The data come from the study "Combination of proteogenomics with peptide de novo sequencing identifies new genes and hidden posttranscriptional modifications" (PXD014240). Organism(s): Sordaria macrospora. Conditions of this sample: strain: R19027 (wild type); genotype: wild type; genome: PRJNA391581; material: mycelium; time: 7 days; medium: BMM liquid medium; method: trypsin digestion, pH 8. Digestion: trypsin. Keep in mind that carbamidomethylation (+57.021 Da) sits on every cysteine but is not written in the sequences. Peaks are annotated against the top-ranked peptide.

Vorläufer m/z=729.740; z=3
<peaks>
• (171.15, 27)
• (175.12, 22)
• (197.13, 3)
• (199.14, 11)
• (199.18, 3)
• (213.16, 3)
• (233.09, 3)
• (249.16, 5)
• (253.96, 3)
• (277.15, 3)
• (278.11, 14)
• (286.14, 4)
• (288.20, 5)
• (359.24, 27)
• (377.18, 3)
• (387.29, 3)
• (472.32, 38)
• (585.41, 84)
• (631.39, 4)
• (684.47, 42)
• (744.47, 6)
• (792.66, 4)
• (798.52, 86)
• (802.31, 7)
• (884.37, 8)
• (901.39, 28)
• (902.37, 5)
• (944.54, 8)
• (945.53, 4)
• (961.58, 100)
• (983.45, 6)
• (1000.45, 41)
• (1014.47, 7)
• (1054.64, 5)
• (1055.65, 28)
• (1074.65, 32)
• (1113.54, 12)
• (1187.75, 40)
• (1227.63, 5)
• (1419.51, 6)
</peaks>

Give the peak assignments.
  175.12 y1
  288.20 y2
  359.24 y3
  472.32 y4
  585.41 y5
  684.47 y6
  798.52 y7
  961.58 y8
  1074.65 y9
  1187.75 y10
  199.14 b2
  901.39 b9
  1000.45 b10
  1113.54 b11
  944.54 y8-NH3
  884.37 b9-NH3
  171.15 a2
  213.16 internal VL
  249.16 internal LY-CO
  277.15 internal LY
  278.11 internal YN
  377.18 internal YNV

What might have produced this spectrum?
1) VVGSADENEVLLYNVLLALR (firm, 99%)

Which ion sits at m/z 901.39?
That's b9 at m/z 901.39, in other words the first 9 residues (VVGSADENE), charge 1+.

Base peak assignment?
m/z 961.58: y8, the last 8 residues (YNVLLALR), charge 1+.